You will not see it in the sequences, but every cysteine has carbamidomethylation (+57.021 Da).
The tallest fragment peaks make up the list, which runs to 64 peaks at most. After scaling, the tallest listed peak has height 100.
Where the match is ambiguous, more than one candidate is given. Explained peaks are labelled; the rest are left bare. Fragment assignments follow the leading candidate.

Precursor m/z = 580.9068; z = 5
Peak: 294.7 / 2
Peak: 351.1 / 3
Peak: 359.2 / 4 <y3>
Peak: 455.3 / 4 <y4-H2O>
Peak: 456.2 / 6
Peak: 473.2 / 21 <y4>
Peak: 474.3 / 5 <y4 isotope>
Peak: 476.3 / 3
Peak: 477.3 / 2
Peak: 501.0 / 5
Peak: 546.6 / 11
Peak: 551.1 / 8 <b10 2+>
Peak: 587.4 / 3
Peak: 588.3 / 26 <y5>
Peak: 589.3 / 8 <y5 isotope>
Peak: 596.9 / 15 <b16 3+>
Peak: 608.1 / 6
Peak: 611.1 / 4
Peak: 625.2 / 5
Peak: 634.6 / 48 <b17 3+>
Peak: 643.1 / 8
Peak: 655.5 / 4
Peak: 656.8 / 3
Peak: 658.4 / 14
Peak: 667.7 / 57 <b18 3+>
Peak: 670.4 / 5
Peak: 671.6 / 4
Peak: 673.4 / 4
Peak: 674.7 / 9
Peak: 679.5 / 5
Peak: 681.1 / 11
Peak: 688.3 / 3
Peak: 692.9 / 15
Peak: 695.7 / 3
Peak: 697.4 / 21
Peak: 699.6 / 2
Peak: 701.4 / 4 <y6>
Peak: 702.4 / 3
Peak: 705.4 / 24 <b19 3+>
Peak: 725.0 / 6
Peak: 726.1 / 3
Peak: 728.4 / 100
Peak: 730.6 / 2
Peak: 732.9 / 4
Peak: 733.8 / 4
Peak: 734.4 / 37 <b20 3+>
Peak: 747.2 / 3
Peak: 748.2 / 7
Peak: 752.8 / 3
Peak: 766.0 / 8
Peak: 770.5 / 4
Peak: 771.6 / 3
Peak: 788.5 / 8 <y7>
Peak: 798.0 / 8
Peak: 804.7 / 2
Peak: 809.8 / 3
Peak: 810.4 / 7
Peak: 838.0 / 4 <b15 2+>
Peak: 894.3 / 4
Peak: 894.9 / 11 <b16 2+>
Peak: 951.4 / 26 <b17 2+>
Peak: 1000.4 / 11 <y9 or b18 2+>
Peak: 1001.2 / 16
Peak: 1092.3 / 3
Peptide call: VAQVMDKLSQNHAHDILVLSIDNSRP (99%)
Modified residues: none
Explained intensity: 48%
Bonds covered: 10 of 25
Source protein: ATP phosphoribosyltransferase (his1, P40373)
Protein positions: 285-310
Neutral mass: 2899.498 Da
Order taken from the database: V1-Q10, N11-D15, S24-P26

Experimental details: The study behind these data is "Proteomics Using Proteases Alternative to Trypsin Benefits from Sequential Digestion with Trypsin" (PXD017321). The sample material stems from Schizosaccharomyces pombe OY26. Cells lysed in RIPA with protease inhibitors, short in-gel run on 4-12% Bis-Tris gel, reduction/alkylation, in-gel digestion (AspN or GluC, 16 h), C18 StageTip desalting; nanoLC C18 110 min gradient, Orbitrap Elite, top-20 CID in ion trap. Sample conditions: strain: oy26; material: whole cell lysate; extract: in-gel digest with GluC. Cleaved with Glu-C. Mass spectrometer LTQ Orbitrap Elite, fragmentation CID. Expect fragment mass errors of up to 0.5 m/z.